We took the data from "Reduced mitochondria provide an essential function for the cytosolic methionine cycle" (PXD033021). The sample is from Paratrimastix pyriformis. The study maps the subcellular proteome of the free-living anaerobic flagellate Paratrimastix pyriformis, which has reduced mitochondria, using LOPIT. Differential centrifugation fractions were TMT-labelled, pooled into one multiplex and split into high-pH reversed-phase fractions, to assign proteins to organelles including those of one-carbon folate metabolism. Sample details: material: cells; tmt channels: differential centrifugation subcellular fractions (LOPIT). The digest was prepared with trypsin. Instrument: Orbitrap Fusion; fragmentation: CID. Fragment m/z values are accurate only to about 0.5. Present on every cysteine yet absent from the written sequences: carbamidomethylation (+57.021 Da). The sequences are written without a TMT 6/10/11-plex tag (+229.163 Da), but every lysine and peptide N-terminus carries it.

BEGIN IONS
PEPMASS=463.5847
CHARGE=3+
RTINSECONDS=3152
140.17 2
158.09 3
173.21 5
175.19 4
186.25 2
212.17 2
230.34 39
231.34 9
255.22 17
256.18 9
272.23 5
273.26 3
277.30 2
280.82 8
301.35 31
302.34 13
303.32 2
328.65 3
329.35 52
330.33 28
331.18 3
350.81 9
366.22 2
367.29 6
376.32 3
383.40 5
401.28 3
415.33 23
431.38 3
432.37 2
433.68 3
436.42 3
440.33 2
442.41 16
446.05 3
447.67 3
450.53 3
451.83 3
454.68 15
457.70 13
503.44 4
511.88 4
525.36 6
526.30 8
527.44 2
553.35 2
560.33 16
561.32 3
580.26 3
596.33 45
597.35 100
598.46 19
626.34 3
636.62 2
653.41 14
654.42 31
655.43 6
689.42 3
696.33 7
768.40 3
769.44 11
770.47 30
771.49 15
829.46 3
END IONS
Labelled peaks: 376.32 y_1 +K; 560.33 y_3 +PS; 689.42 y_4 +E; 511.88 y_6²⁺ +WM[Oxidation]; 367.29 b_1 +H; 553.35 b_2 +W; 350.81 b_3²⁺ +M[Oxidation]; 829.46 b_4 +E; 415.33 b_4²⁺; 454.68 b_5-H2O²⁺; 525.36 a_2; 457.70 p-H2O³⁺; 561.32 y_3+i
Match: HWM[Oxidation]EPSK
Certainty: fairly confident
Next best: -
Modifications: oxidation on M3 | Chemical formula: C57[13C]8H99N13[15N]2O16S | Matched intensity: 15% | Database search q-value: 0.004 | Species: Paratrimastix pyriformis | Precursor neutral mass: 1387.732 Da